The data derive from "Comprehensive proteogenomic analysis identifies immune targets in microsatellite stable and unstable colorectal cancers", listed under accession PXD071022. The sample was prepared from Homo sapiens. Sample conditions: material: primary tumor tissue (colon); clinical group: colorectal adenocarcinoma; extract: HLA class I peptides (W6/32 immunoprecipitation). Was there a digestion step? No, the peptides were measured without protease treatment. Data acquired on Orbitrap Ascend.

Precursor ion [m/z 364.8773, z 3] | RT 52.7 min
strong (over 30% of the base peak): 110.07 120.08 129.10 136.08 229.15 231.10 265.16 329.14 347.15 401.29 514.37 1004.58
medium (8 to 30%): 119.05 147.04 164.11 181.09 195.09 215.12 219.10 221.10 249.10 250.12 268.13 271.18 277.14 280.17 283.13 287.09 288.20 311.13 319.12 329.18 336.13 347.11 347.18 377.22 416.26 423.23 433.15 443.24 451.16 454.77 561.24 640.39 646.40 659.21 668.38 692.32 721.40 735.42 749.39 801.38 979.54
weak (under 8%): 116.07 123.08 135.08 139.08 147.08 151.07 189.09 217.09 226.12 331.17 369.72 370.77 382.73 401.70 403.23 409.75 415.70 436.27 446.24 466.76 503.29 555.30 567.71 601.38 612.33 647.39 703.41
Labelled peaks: 110.07: Imm-H; 221.10: a2; 249.10: b2; 271.18: y2-17; 288.20: y2; 336.13: b3; 401.29: y3; 433.15: b4-18; 451.16: b4; 514.37: y4; 561.24: b5-18
Proposed sequence: (pyro)-QHSDKIIRL (near certain)
Chemical formula: C48H81N15O14
Precursor error: +1.2 ppm
Intensity explained: 22%
Bond coverage: 6 of 8
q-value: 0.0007
Observed mass: 1091.610 Da
Residues whose order the peaks leave open: Q1-H2, R8-L9